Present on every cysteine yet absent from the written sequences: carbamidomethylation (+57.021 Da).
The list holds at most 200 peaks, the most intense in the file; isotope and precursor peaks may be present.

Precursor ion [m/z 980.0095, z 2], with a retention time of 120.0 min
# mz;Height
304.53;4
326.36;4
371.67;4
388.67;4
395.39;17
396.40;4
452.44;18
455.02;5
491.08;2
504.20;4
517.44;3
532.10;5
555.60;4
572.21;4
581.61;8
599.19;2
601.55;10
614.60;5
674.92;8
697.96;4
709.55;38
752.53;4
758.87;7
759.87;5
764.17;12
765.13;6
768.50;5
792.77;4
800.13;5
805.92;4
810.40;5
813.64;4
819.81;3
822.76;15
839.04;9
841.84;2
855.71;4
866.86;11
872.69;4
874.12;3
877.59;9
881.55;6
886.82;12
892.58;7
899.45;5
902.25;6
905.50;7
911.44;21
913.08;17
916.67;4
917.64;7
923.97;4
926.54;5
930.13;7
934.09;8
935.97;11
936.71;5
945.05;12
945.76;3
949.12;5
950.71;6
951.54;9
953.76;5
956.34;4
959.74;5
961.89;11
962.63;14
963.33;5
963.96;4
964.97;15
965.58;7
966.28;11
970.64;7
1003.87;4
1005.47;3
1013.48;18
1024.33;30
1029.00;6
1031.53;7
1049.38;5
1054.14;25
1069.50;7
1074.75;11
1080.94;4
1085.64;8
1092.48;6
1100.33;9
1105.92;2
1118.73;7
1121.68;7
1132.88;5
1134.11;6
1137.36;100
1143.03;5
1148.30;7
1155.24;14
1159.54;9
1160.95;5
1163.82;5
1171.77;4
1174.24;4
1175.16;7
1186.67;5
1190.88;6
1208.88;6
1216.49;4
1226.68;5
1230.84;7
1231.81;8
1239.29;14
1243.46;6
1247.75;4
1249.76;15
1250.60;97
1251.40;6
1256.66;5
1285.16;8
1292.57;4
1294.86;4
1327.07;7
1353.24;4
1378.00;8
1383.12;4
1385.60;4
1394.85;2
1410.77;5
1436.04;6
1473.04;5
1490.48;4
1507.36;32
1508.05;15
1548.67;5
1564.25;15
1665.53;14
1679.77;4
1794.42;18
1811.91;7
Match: (+43.01)-LFVESYELILQEGTFK - 90%
Elemental formula: C92H139N19O28; Share of listed intensity explained: 32%; Bond coverage: 7 of 15; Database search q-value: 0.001; Source protein: Mucin-5B (MUC5B, Q9HC84); Residues: 957-972; Taxon: Homo sapiens; Stretches of unproven order: L1-E7, T14-K16
Identified fragments:
395.39 → y(3)
452.44 → y(4)
581.61 → y(5)
709.55 → y(6)
822.76 → y(7)
911.44 → b(7)
1024.33 → b(8)
1137.36 → b(9)
1250.60 → b(10)
1508.05 → b(12)
917.64 → y(8)-H2O
1410.77 → y(12)-NH3
601.55 → b(5)-H2O
396.40 → y(3) iso1
1251.40 → b(10) iso1

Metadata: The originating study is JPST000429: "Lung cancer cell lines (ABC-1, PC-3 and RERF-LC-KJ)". Origin (species): Homo sapiens. The digest was prepared with trypsin. Instrument: LTQ Orbitrap, CID. Low-resolution MS/MS; allow 0.5 m/z on fragment masses.